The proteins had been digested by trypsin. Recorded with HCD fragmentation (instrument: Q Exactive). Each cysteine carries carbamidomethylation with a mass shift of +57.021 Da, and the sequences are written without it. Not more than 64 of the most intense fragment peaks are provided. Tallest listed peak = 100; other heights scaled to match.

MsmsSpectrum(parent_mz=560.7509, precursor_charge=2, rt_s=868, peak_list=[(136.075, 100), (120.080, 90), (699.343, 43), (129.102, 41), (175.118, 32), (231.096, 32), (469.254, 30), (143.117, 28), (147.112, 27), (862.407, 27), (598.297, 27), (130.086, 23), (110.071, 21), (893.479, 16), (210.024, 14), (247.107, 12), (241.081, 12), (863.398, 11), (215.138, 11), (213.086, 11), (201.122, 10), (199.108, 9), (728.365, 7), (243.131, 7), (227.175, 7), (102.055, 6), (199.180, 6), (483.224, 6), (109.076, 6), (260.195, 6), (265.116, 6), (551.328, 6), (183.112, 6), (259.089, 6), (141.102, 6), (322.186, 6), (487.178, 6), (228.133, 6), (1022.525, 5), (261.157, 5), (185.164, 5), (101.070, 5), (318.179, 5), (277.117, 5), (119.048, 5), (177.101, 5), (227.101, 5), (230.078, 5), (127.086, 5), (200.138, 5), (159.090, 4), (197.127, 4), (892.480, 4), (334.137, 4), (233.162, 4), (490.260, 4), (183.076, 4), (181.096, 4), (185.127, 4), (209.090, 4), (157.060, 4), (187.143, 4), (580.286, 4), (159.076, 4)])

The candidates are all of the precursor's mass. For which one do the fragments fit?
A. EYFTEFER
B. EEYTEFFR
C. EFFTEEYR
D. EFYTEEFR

B, which is EEYTEFFR.

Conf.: 99%
Fragment assignments:
136.08	Y immonium
120.08	F immonium
699.34	y5
175.12	y1
231.10	a2
469.25	y3
862.41	y6
598.30	y4
247.11	internal-YT-18
241.08	b2-18
102.06	a1
265.12	internal-YT
259.09	b2
322.19	y2
277.12	internal-EF
580.29	y4-18